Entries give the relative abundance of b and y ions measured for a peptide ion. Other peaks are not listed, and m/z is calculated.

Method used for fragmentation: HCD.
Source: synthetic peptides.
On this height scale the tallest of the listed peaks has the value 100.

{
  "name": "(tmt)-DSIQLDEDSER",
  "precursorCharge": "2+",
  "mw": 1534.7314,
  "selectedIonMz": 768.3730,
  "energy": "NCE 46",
  "mzs": [175.119,304.162,345.197,391.194,432.229,506.221,545.313,635.263,673.372,750.290,786.456,863.374,901.483,991.433,1104.517,1145.552,1191.549],
  "intensities": [100.00,10.00,62.99,85.99,75.00,14.00,37.99,24.00,32.01,3.00,3.00,2.00,8.00,1.00,1.00,2.00,5.00],
  "ion": ["y1","y2","b1","y3","b2","y4","b3","y5","b4","y6","b5","y7","b6","y8","y9","b8","y10"]
}

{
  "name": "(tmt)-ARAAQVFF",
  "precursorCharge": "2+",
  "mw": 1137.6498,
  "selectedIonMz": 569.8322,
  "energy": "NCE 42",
  "mzs": [166.086,300.195,301.207,313.155,364.224,413.758,457.308,487.293,528.346,599.383,727.441,826.510],
  "intensities": [24.00,16.00,7.00,18.99,100.00,21.00,6.00,5.00,4.00,23.00,52.00,10.00],
  "ion": ["y1","b4++","b1","y2","b5++","b6++","b2","b7++","b3","b4","b5","b6"]
}

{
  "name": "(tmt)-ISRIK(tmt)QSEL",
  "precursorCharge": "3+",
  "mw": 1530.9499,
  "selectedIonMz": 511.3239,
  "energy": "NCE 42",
  "mzs": [132.102,293.697,343.254,430.286,528.868,551.843,595.359,699.471,833.493,946.577],
  "intensities": [60.55,47.36,100.00,50.00,50.00,13.16,63.13,42.11,28.96,13.16],
  "ion": ["y1","b3++","b1","b2","b5++","y7++","y8++","b4","y5","y6"]
}

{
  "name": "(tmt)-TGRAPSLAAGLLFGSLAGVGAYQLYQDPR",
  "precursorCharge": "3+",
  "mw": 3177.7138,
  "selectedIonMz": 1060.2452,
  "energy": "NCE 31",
  "mzs": [175.119,272.172,331.218,387.199,492.295,515.257,527.814,556.325,612.867,615.378,669.409,678.321,742.943,771.454,791.405,814.970,871.512,907.030,912.546,919.463,935.541,983.584,985.075,1013.586,1049.104,1082.526,1111.642,1130.636,1153.564,1194.666,1210.585,1224.726,1251.208,1332.739,1337.810,1366.675,1396.768,1437.712,1454.282,1484.879,1541.900,1550.796,1628.932,1637.828,1694.850,1742.016,1813.053,1841.918],
  "intensities": [5.00,100.00,2.00,2.00,2.00,4.00,3.00,9.00,36.01,2.00,52.00,8.00,28.00,26.00,8.00,50.98,32.01,56.01,2.00,9.00,56.01,4.00,31.01,17.00,14.00,12.00,5.00,9.00,8.00,12.00,47.00,11.00,9.00,5.00,11.00,37.99,3.00,29.00,58.01,5.00,3.00,4.00,3.00,4.00,8.00,3.00,4.00,5.00],
  "ion": ["y1","y2","b1","y3","b8++","y4","b9++","b10++","b11++","b4","b12++","y5","b13++","b14++","y6","b15++","b16++","b17++","b7","y7","b18++","b8","b19++","b20++","b21++","y8","b10","b22++","y9","b23++","y10","b11","b24++","b25++","b12","y12","b26++","y13","b27++","b13","b14","y14","b15","y15","y16","b16","b17","y17"]
}

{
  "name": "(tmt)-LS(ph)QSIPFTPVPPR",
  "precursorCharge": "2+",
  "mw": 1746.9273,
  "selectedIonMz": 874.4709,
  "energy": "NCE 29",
  "mzs": [175.119,272.172,343.254,369.224,510.253,565.346,638.311,666.393,725.343,813.462,838.427,910.515,1023.599,1082.548,1110.631,1238.689,1379.717,1405.688],
  "intensities": [14.00,4.00,38.99,58.01,11.00,22.00,3.00,9.00,4.00,4.00,18.99,100.00,12.00,4.00,13.00,21.00,10.00,2.00],
  "ion": ["y1","y2","b1","y3","b2","y5","b3","y6","b4","y7","b5","y8","y9","b7","y10","y11","b10","y12"]
}

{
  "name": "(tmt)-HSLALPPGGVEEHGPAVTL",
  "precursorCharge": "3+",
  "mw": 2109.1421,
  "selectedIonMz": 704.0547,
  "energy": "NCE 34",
  "mzs": [132.102,227.634,233.150,284.176,319.695,332.218,367.229,376.237,424.763,454.261,500.308,567.345,631.822,638.382,680.349,694.388,751.466,777.417,805.928,823.431,889.973,939.507,952.473,1108.563,1165.585,1262.638,1359.690],
  "intensities": [5.00,3.00,21.00,17.00,34.01,1.00,13.00,6.00,5.00,18.01,3.00,26.00,4.00,100.00,22.00,5.00,66.02,2.00,2.00,1.00,3.00,2.00,1.00,1.00,4.00,13.00,4.00],
  "ion": ["y1","b2++","y2","b3++","b4++","y3","b1","b5++","b6++","b2","y5","b3","y13++","b4","y14++","y7","b5","b13++","b14++","y8","b16++","b17++","y9","y11","y12","y13","y14"]
}